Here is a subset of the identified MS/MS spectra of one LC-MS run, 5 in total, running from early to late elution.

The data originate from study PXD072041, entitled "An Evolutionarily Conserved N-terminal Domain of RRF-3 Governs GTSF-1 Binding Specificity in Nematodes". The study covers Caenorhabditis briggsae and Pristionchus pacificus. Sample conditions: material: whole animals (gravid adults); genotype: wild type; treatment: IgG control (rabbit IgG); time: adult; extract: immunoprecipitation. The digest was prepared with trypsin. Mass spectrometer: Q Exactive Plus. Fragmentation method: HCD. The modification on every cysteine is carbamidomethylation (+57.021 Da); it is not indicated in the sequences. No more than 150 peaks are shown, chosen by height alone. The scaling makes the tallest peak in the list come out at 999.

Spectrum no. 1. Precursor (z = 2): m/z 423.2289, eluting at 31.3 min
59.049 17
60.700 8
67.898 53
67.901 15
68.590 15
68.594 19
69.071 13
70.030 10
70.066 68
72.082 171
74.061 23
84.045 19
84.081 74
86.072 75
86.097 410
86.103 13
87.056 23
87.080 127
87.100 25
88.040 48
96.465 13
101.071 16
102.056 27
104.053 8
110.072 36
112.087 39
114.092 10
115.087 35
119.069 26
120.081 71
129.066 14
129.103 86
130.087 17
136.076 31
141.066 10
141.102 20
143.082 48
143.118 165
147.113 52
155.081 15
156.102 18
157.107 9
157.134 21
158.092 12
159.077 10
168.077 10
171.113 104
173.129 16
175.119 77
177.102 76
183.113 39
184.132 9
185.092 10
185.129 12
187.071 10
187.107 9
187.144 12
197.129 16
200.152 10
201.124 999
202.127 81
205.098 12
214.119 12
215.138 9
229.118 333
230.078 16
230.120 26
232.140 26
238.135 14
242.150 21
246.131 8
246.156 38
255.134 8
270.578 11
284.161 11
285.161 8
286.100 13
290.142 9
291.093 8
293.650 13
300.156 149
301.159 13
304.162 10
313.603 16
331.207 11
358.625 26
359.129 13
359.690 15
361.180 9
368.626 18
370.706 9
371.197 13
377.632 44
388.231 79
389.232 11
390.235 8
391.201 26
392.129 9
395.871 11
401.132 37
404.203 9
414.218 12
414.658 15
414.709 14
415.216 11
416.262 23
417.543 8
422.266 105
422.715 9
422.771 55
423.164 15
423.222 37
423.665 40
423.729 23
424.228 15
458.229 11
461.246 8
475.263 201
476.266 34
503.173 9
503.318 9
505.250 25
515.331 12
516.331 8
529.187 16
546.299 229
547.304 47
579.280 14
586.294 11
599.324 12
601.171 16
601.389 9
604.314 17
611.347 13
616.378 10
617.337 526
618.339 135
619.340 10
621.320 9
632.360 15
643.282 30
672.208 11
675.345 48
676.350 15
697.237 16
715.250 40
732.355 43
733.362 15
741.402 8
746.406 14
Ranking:
1) DIAASGVGR (very high)
Source protein: Ucr-1 (WBGene00111182, A0A2A6CQV5)
Marked peaks: 72.082 [immonium V], 86.097 [immonium L/I], 88.040 [a1], 112.087 [immonium R-NH3], 115.087 [int(AA-CO)], 141.066 [int(AS-H2O)], 143.082 [int(AA)], 157.107 [y1-H2O], 157.134 [int(IA-CO)], 158.092 [y1-NH3], 159.077 [int(AS)], 175.119 [y1], 185.129 [int(IA)], 201.124 [a2], 202.127 [a2 isotope], 214.119 [int(GVG)], 229.118 [b2], 230.120 [b2 isotope], 232.140 [y2], 238.135 [y5^2+], 300.156 [b3], 301.159 [b3 isotope], 331.207 [y3], 388.231 [y4], 389.232 [y4 isotope], 414.218 [precursor-H2O^2+], 458.229 [b5], 475.263 [y5], 476.266 [y5 isotope], 546.299 [y6], 547.304 [y6 isotope], 599.324 [y7-H2O], 617.337 [y7], 618.339 [y7 isotope], 619.340 [y7 2nd isotope]

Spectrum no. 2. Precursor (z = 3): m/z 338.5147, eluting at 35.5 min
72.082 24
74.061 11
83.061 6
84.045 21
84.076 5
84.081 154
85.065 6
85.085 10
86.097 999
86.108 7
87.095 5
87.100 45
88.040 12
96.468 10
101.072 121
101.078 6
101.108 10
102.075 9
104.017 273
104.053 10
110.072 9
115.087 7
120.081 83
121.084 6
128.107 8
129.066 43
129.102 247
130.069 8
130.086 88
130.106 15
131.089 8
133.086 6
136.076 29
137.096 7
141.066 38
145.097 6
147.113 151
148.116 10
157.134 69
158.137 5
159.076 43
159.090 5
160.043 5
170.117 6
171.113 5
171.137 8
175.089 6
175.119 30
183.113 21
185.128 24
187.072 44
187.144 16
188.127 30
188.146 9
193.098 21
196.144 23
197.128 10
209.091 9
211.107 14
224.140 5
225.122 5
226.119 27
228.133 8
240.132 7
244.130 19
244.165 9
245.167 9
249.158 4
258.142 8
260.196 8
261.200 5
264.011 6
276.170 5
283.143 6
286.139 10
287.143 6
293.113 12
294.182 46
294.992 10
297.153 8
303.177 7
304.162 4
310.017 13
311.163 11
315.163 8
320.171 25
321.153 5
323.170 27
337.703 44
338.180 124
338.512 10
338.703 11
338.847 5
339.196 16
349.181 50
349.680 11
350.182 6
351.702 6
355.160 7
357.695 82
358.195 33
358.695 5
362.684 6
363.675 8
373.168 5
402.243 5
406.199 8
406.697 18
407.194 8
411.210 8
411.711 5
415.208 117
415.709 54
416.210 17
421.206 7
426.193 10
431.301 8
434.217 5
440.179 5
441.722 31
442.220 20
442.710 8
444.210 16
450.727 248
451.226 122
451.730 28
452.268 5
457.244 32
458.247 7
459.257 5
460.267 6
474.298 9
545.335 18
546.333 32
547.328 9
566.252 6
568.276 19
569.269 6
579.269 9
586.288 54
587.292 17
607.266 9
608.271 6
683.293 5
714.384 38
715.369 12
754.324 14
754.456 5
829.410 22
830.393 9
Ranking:
1) LADKEYFK (very high)
Marked peaks: 74.061 [y1^2+], 84.045 [immonium E-H2O], 84.081 [immonium K-NH3], 85.085 [immonium K-NH3 isotope], 86.097 [immonium L/I], 87.100 [immonium L/I isotope], 88.040 [immonium D], 101.108 [immonium K], 120.081 [immonium F], 121.084 [immonium F isotope], 129.102 [y1-H2O], 130.086 [y1-NH3], 130.106 [y1-H2O isotope], 131.089 [y1-NH3 isotope], 136.076 [immonium Y], 147.113 [y1], 148.116 [y1 isotope], 157.134 [a2], 158.137 [a2 isotope], 159.076 [int(AD-CO)], 185.128 [b2], 187.072 [int(AD)], 244.130 [int(DK)], 276.170 [y2-H2O], 293.113 [int(EY)], 294.182 [y2], 349.181 [y5-NH3^2+], 349.680 [y5-NH3^2+ isotope], 350.182 [y5-NH3^2+ 2nd isotope], 357.695 [y5^2+], 358.195 [y5^2+ isotope], 358.695 [y5^2+ 2nd isotope], 406.199 [y6-H2O^2+], 406.697 [y6-NH3^2+], 415.208 [y6^2+], 415.709 [y6^2+ isotope], 416.210 [y6^2+ 2nd isotope], 421.206 [int(KEY)], 434.217 [b7^2+], 440.179 [int(EYF)], 441.722 [y7-H2O^2+], 442.220 [y7-H2O^2+ isotope], 444.210 [int(ADKE)], 450.727 [y7^2+], 451.226 [y7^2+ isotope], 451.730 [y7^2+ 2nd isotope], 457.244 [y3], 458.247 [y3 isotope], 568.276 [y4-H2O], 586.288 [y4], 587.292 [y4 isotope], 714.384 [y5], 829.410 [y6]

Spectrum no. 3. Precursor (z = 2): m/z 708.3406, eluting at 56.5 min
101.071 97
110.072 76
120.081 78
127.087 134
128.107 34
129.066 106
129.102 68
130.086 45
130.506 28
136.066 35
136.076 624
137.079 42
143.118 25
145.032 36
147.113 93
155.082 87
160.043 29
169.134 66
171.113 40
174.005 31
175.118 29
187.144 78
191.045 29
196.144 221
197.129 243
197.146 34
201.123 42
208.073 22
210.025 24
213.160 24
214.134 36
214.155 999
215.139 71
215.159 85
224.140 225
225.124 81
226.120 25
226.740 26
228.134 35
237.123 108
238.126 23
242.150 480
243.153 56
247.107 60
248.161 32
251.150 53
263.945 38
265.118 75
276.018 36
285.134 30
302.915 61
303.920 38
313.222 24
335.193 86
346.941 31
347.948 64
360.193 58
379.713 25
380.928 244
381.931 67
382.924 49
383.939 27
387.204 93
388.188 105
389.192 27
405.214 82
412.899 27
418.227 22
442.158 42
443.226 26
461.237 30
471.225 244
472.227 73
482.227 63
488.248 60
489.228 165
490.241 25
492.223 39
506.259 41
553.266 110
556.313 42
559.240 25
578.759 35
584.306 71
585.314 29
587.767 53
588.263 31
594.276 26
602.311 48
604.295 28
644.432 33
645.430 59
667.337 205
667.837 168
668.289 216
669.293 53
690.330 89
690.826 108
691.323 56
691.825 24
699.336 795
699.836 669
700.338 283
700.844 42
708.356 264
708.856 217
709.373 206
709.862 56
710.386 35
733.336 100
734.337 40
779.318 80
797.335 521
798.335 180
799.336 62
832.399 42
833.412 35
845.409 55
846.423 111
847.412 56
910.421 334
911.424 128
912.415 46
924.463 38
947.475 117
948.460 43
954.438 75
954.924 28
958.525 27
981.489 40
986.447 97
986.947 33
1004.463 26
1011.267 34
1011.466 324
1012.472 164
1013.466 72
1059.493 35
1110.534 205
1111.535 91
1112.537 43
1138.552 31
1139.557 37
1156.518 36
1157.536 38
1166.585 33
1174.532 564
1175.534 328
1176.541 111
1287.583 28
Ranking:
1) QIYTLEDAM[Oxidation]STK (very high)
Source protein: Uncharacterized protein (WBGene00098950, A0A2A6C017)
Marked peaks: 101.071 [a1], 129.102 [y1-H2O], 130.086 [y1-NH3], 136.076 [immonium Y], 137.079 [immonium Y isotope], 147.113 [y1], 187.144 [int(TL-CO)], 197.129 [int(TL-H2O)], 214.155 [a2], 215.139 [int(TL)], 215.159 [a2 isotope], 224.140 [b2-H2O], 225.124 [b2-NH3], 237.123 [int(YT-CO)], 238.126 [int(YT-CO) isotope], 242.150 [b2], 243.153 [b2 isotope], 247.107 [int(YT-H2O)], 248.161 [y2], 265.118 [int(YT)], 335.193 [y3], 387.204 [b3-H2O], 388.188 [b3-NH3], 389.192 [b3-NH3 isotope], 405.214 [b3], 418.227 [y4-CH4SO], 482.227 [y4], 488.248 [b4-H2O], 506.259 [b4], 553.266 [y5], 578.759 [y10-H2O^2+], 587.767 [y10^2+], 588.263 [y10^2+ isotope], 602.311 [b5-NH3], 604.295 [y6-CH4SO], 668.289 [y6], 669.293 [y6 isotope], 699.336 [precursor-H2O^2+], 699.836 [precursor-H2O^2+ isotope], 700.338 [precursor-H2O^2+ 2nd isotope], 700.844 [precursor-H2O^2+ 3rd isotope], 733.336 [y7-CH4SO], 734.337 [y7-CH4SO isotope], 779.318 [y7-H2O], 797.335 [y7], 798.335 [y7 isotope], 799.336 [y7 2nd isotope], 845.409 [b7-H2O], 846.423 [y8-CH4SO], 910.421 [y8], 911.424 [y8 isotope], 1011.466 [y9], 1012.472 [y9 isotope], 1110.534 [y10-CH4SO], 1111.535 [y10-CH4SO isotope], 1112.537 [y10-CH4SO 2nd isotope], 1156.518 [y10-H2O], 1174.532 [y10], 1175.534 [y10 isotope], 1176.541 [y10 2nd isotope]

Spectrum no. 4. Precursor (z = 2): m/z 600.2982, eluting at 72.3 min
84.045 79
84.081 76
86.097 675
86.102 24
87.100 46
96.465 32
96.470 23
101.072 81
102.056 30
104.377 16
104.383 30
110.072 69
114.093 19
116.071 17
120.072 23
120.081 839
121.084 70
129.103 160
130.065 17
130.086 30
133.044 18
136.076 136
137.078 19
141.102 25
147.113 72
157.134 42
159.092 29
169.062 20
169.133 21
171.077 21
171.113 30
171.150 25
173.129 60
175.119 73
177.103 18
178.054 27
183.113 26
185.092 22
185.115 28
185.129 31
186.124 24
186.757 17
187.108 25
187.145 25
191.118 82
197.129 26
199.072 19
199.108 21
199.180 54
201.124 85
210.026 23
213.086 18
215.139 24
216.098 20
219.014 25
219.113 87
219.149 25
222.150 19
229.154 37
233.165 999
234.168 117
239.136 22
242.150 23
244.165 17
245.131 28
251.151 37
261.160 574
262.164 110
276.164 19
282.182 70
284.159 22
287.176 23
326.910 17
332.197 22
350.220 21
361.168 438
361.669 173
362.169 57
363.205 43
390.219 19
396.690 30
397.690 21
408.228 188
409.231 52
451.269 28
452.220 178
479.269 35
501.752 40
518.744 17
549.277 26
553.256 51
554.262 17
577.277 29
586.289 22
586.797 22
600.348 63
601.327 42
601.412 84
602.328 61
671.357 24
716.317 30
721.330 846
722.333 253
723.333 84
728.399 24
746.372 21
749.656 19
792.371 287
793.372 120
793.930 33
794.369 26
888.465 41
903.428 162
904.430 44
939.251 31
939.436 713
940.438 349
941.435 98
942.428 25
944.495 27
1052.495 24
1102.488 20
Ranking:
1) FIFAPCTSTR (very high)
Source protein: Fatty acyl-CoA reductase (WBGene00117477, A0A454XZJ7)
Marked peaks: 86.097 [immonium L/I], 87.100 [immonium L/I isotope], 120.081 [immonium F], 121.084 [immonium F isotope], 133.044 [immonium C(cam)], 175.119 [y1], 191.118 [int(FA-CO)], 219.113 [int(FA)], 233.165 [a2], 234.168 [a2 isotope], 261.160 [b2], 262.164 [b2 isotope], 276.164 [y2], 332.197 [int(IFA)], 361.168 [y6^2+], 361.669 [y6^2+ isotope], 362.169 [y6^2+ 2nd isotope], 390.219 [b3-H2O], 396.690 [y7^2+], 408.228 [b3], 409.231 [b3 isotope], 451.269 [a4], 479.269 [b4], 721.330 [y6], 722.333 [y6 isotope], 723.333 [y6 2nd isotope], 792.371 [y7], 793.372 [y7 isotope], 794.369 [y7 2nd isotope], 939.436 [y8], 940.438 [y8 isotope], 941.435 [y8 2nd isotope]

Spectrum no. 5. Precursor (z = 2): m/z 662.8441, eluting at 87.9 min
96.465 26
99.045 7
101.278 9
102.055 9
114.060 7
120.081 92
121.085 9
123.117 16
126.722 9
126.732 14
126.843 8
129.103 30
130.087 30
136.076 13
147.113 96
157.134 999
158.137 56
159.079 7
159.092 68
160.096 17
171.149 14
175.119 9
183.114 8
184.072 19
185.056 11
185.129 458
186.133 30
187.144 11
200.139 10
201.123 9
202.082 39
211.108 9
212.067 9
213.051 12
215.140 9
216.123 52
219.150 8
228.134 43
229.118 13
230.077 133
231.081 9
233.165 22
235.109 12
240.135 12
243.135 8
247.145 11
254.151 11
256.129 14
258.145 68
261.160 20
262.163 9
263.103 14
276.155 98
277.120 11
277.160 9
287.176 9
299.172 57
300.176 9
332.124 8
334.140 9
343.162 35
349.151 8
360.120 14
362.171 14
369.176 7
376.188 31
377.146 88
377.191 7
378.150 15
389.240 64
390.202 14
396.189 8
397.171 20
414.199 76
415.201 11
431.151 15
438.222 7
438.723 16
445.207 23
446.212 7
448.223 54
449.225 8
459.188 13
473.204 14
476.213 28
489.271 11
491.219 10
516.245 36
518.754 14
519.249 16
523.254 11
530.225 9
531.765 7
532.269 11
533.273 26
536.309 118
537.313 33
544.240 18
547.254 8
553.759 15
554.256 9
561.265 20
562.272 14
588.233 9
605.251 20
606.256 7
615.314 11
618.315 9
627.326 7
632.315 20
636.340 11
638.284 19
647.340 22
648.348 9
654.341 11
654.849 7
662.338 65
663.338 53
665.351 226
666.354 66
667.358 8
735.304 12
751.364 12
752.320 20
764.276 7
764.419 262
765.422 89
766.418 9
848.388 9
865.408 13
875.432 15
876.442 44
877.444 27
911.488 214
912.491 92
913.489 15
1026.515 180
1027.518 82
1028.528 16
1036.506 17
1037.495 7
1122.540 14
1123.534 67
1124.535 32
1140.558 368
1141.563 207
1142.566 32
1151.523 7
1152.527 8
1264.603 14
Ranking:
1) ALNDFVEFIEK (very high)
Marked peaks: 102.055 [immonium E], 120.081 [immonium F], 121.085 [immonium F isotope], 129.103 [y1-H2O], 130.087 [y1-NH3], 147.113 [y1], 157.134 [a2], 158.137 [a2 isotope], 185.129 [b2], 186.133 [b2 isotope], 200.139 [int(LN-CO)], 201.123 [int(VE-CO)], 202.082 [int(ND-CO)], 211.108 [int(VE-H2O)], 215.140 [int(IE-CO)], 219.150 [int(FV-CO)], 228.134 [int(LN)], 229.118 [int(VE)], 230.077 [int(ND)], 231.081 [int(ND) isotope], 233.165 [int(FI-CO)], 235.109 [int(DF-CO)], 243.135 [int(IE)], 247.145 [int(FV)], 258.145 [y2-H2O], 261.160 [int(FI)], 263.103 [int(DF)], 276.155 [y2], 277.120 [int(EF)], 277.160 [y2 isotope], 299.172 [b3], 300.176 [b3 isotope], 343.162 [int(LND)], 362.171 [int(DFV)], 376.188 [int(FVE)], 377.146 [int(NDF)], 377.191 [int(FVE) isotope], 378.150 [int(NDF) isotope], 389.240 [y3], 390.202 [int(EFI)], 396.189 [b4-H2O], 397.171 [b4-NH3], 414.199 [b4], 415.201 [b4 isotope], 476.213 [int(NDFV)], 489.271 [int(VEFI)], 519.249 [int(EFIE)], 523.254 [int(FVEF)], 533.273 [a5], 536.309 [y4], 537.313 [y4 isotope], 544.240 [b5-NH3], 561.265 [b5], 562.272 [b5 isotope], 618.315 [y10-H2O^2+], 627.326 [y10^2+], 647.340 [y5-H2O], 648.348 [y5-H2O isotope], 665.351 [y5], 666.354 [y5 isotope], 667.358 [y5 2nd isotope], 764.419 [y6], 765.422 [y6 isotope], 911.488 [y7], 912.491 [y7 isotope], 913.489 [y7 2nd isotope], 1026.515 [y8], 1027.518 [y8 isotope], 1028.528 [y8 2nd isotope], 1122.540 [y9-H2O], 1123.534 [y9-NH3], 1124.535 [y9-NH3 isotope], 1140.558 [y9], 1141.563 [y9 isotope], 1142.566 [y9 2nd isotope]